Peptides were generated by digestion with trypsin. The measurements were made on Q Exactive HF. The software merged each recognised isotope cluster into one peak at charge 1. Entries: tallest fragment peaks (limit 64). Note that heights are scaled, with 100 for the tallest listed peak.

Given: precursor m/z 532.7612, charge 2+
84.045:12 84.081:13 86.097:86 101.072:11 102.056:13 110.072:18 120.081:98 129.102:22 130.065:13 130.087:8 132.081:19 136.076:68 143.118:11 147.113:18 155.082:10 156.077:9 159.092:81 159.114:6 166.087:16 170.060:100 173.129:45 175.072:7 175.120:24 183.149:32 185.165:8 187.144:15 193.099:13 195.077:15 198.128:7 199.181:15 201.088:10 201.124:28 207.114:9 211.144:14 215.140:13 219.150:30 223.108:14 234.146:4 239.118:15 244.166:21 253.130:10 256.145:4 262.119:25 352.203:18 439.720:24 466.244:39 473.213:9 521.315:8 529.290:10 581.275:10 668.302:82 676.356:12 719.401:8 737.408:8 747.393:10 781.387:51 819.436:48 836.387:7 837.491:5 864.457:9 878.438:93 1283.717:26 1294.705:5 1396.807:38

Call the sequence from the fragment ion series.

A precursor at m/z 532.7612 with charge 2+ means a neutral mass of 1063.508 Da.

y series from the C-terminal end, starting value H2O + H+ (19.018):
y1 175.120: +156.102 = R
y3 466.244: +291.124 = possibly Q + Y (order not shown)
y4 581.275: +115.031 = D
y5 668.302: +87.027 = S
y6 781.387: +113.085 = L/I
y7 878.438: +97.051 = P
Last y ion to whole peptide (MH+): 186.08 = W

Combined: WPLSD(291.124 Da)R. These steps give only the mass of each gap. L is written for L/I.

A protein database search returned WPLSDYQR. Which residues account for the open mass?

Gap 291.124 -> YQ (291.122)
Whole peptide: calculated 1063.509 Da, measured 1063.508.

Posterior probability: 99%
Peak identities: y1 (175.120) | y3 (466.244) | y4 (581.275) | y5 (668.302) | y6 (781.387) | y7 (878.438) | y7^2 (439.720) | a2 (256.145) | imm Q-NH3 (84.045) | imm L/I (86.097) | imm Q (101.072) | imm Y (136.076) | imm W (159.092)